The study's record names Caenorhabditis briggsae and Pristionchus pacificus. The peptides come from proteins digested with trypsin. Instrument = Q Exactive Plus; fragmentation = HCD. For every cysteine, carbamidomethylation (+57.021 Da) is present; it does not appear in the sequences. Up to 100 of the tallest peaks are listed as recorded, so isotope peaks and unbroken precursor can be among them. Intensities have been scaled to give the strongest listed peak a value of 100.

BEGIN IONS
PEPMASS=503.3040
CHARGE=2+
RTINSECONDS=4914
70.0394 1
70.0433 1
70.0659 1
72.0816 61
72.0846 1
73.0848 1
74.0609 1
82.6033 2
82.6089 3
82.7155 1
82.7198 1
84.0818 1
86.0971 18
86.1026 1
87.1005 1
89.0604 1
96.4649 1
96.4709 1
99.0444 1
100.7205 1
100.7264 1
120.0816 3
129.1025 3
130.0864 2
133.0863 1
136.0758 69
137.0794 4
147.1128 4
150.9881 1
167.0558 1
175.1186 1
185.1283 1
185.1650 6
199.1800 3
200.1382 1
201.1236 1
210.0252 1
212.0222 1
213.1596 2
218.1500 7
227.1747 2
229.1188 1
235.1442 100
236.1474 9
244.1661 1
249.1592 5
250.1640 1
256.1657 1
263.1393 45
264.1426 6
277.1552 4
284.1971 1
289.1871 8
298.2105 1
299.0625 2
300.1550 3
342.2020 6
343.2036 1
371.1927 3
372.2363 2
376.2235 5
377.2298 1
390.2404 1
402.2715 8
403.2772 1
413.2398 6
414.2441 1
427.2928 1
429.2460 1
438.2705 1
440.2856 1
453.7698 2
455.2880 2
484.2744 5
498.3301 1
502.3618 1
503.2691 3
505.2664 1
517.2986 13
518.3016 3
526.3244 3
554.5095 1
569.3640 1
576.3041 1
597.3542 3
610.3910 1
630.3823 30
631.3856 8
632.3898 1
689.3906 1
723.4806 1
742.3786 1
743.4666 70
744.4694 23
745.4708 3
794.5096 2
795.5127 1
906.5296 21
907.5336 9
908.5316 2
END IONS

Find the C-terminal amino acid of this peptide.
Lysine (K)

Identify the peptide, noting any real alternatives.
VYLLDLAAK
Confidence in the match: 99%
Other candidates: none found

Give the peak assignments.
- 147.1128: y1
- 218.1500: y2
- 289.1871: y3
- 402.2715: y4
- 517.2986: y5
- 630.3823: y6
- 743.4666: y7
- 372.2363: y7++
- 906.5296: y8
- 453.7698: y8++
- 263.1393: b2
- 376.2235: b3
- 129.1025: y1-H2O
- 130.0864: y1-NH3
- 200.1382: y2-H2O
- 201.1236: y2-NH3
- 235.1442: a2
- 185.1283: internal LA
- 199.1800: internal LL-CO
- 227.1747: internal LL
- 229.1188: internal LD
- 249.1592: internal YL-CO
- 256.1657: internal LAA
- 277.1552: internal YL
- 300.1550: internal DLA
- 342.2020: internal LLD
- 371.1927: internal DLAA
- 390.2404: internal YLL
- 413.2398: internal LDLA
- 455.2880: internal LLDL
- 505.2664: internal YLLD
- 72.0816: immonium V
- 84.0818: immonium K-NH3
- 86.0971: immonium L/I
- 136.0758: immonium Y
- 73.0848: immonium V M+1
- 87.1005: immonium L/I M+1
- 137.0794: immonium Y M+1
- 236.1474: a2 M+1
- 250.1640: internal YL-CO M+1
- 264.1426: b2 M+1
- 343.2036: internal LLD M+1
- 377.2298: b3 M+1
- 403.2772: y4 M+1
- 414.2441: internal LDLA M+1
- 518.3016: y5 M+1
- 631.3856: y6 M+1
- 632.3898: y6 M+2
- 744.4694: y7 M+1
- 745.4708: y7 M+2
- 907.5336: y8 M+1
- 908.5316: y8 M+2

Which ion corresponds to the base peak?
Ion: a2. m/z: 235.1442. Corresponds to the first 2 residues (VY), charge 1+, minus CO.

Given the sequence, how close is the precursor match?
We calculate m/z 503.3026, so the error is +2.8 ppm.